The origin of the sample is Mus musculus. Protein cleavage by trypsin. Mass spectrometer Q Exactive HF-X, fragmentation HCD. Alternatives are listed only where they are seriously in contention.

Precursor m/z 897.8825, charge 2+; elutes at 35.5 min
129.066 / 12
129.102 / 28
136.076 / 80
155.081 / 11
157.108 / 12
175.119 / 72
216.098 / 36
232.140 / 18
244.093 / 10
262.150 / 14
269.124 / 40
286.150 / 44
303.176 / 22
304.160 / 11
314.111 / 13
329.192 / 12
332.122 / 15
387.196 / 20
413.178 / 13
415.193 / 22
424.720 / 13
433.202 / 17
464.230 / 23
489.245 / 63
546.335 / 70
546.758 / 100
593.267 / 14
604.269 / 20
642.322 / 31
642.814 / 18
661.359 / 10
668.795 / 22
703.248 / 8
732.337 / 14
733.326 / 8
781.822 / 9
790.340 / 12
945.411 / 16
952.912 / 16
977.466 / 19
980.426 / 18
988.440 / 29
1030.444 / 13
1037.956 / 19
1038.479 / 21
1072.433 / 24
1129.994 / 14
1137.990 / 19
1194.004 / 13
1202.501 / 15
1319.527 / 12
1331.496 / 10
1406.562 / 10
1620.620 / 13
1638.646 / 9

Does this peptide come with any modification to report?
No modification to report.

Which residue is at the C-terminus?
Arginine (R).

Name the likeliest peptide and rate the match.
NTNEEDDEVREAMSR
Conf.: 99%

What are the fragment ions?
y9^2 (546.76) | y1 (175.12) | y8^2 (489.25) | b2 (216.10) | y4 (464.23) | y11^2 (668.80) | y10^2 (604.27) | y8 (977.47) | b10 (1202.50) | y6-NH3 (732.34) | y2 (262.15) | y5 (593.27) | y7^2 (424.72) | b14 (1620.62) | y13^2 (790.34) | y11-NH3 (1319.53) | y1-H2O (157.11) | y13-NH3^2 (781.82) | y12^2 (733.33) | b6 (703.25)